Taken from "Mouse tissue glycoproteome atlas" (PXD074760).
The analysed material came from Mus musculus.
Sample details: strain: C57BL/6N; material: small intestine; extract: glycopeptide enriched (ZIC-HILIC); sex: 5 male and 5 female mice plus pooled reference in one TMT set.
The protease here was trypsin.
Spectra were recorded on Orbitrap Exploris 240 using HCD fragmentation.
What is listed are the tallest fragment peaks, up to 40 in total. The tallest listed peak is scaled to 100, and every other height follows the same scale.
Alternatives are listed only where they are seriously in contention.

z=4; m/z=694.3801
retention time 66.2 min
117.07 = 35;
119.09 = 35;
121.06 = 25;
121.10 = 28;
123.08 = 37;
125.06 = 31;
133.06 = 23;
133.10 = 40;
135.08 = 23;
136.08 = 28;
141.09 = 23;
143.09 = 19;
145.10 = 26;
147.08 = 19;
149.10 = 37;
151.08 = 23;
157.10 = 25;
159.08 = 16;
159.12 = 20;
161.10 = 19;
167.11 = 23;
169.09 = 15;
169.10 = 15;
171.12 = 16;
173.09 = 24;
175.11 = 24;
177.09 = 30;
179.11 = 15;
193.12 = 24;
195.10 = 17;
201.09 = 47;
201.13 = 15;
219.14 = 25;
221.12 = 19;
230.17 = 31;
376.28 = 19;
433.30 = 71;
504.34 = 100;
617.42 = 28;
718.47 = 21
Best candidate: AEAETMYQIK(tmt)YEELQTLAGK(tmt)
Conf.: good, 90%
Molecular formula: C118[13C]8H202N26[15N]2O39S
Monoisotopic mass: 2773.4614 Da
Mass error: +10.8 ppm
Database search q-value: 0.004
Protein: Keratin, type II cytoskeletal 8 (Krt8, P11679)
Taxon: Mus musculus
Order taken from the database: A1-E2, A3-Q15
Peak annotations: 504.34 -> y(3)+ | 433.30 -> y(2)+ | 201.09 -> b(2)+ | 230.17 -> whole tag | 136.08 -> imm Y | 617.42 -> y(4)+ | 173.09 -> a(2)+ | 718.47 -> y(5)+ | 376.28 -> y(1)+